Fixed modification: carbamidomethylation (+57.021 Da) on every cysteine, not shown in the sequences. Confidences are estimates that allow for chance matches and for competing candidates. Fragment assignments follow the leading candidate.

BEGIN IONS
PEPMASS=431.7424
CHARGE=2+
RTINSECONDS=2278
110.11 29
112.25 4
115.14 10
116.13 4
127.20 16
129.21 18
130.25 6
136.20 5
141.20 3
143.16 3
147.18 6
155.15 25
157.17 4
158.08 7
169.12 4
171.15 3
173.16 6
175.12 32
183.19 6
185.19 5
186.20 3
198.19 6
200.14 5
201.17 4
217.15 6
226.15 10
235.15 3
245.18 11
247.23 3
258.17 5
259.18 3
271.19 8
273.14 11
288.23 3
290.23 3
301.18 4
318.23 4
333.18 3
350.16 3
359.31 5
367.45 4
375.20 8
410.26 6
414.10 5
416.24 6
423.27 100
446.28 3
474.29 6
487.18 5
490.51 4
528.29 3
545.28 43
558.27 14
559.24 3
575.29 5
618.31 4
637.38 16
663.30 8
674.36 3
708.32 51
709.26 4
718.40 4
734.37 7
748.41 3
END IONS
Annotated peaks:
127.20  a1
136.20  imm(Y)
155.15  b1
158.08  y1-17
175.12  y1
271.19  y2-17
273.14  y5^2+
288.23  y2
290.23  a2
301.18  b2-17
318.23  b2
359.31  y3
416.24  b3-17
487.18  b4-17
528.29  y5-17
545.28  y5
558.27  b5-17
559.24  b5-17 M+1
575.29  b5
708.32  y6
709.26  y6 M+1
Best match: [Delta:H(2)C(2)]-KYDAALR - 85% / something unlisted - 15%
Modified residues: an acetaldehyde adduct on the N-terminus | Monoisotopic mass: 861.4709 Da | Intensity explained: 42% | Protein match: Uncharacterized protein (SPN3US_0054, G5DEE7) | Residues: 181-187 | Protein's organism: Salmonella phage

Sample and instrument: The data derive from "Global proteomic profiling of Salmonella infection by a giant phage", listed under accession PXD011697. Organism: Salmonella phage SPN3US. The digesting enzyme was trypsin. The instrument was Orbitrap Fusion Lumos. Low-resolution MS/MS; allow 0.5 m/z on fragment masses.